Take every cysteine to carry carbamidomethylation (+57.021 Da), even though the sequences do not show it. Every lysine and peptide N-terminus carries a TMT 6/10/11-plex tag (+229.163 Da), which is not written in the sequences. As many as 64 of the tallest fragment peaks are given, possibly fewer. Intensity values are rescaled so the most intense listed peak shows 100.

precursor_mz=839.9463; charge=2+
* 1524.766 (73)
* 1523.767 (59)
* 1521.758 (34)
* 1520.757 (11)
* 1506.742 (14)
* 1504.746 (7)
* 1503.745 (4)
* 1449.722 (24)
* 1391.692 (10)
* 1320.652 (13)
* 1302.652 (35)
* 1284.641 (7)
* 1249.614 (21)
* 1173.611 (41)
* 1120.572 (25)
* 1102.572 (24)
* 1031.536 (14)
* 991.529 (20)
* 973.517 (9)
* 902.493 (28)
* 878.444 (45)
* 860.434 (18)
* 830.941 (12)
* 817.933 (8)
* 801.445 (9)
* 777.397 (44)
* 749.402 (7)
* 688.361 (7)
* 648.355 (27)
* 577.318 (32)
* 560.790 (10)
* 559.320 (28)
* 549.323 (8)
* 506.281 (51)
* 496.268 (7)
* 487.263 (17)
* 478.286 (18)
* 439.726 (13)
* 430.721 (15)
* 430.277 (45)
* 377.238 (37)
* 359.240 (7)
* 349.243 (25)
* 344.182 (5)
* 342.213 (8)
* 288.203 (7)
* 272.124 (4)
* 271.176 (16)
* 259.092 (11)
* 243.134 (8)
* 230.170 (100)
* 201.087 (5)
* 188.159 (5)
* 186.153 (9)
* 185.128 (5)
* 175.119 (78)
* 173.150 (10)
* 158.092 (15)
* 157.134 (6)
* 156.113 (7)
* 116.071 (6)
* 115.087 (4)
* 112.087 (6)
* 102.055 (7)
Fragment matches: 102.055 is imm E, 112.087 is imm R-NH3, 157.134 is internal-AL-CO, 158.092 is y1-NH3, 175.119 is y1, 185.128 is internal-AL, 201.087 is internal-EA, 230.170 is intact tag, 243.134 is internal-LE, 259.092 is internal-EE, 271.176 is y2-NH3, 272.124 is internal-EAA, 288.203 is y2, 342.213 is y3-NH3, 344.182 is internal-ETL, 349.243 is a1, 359.240 is y3, 377.238 is b1, 430.277 is y4, 478.286 is a2, 506.281 is b2, 549.323 is a3, 559.320 is y5, 577.318 is b3, 648.355 is b4, 688.361 is y6, 749.402 is a5, 777.397 is b5, 801.445 is y7, 830.941 is prec-H2O(2+), 860.434 is b6-H2O, 878.444 is b6, 902.493 is y8, 973.517 is b7-H2O, 991.529 is b7, 1031.536 is y9, 1102.572 is y10, 1120.572 is b8, 1173.611 is y11, 1249.614 is b9, 1284.641 is y12-H2O, 1302.652 is y12, 1320.652 is b10, 1391.692 is b11
Possible sequences:
1. FEAAETLEEAALR	secure, 99%
Elemental formula: C71[13C]4H120N17[15N]O25
Error: +0.2 ppm
Bond coverage: 12 of 12
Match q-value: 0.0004
Precursor neutral mass: 1677.878 Da

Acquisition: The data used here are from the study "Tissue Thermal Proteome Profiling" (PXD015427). In terms of species, the sample is from Rattus norvegicus. Peptides were generated by digestion with trypsin. Spectra were acquired by HCD fragmentation; the instrument was Q Exactive.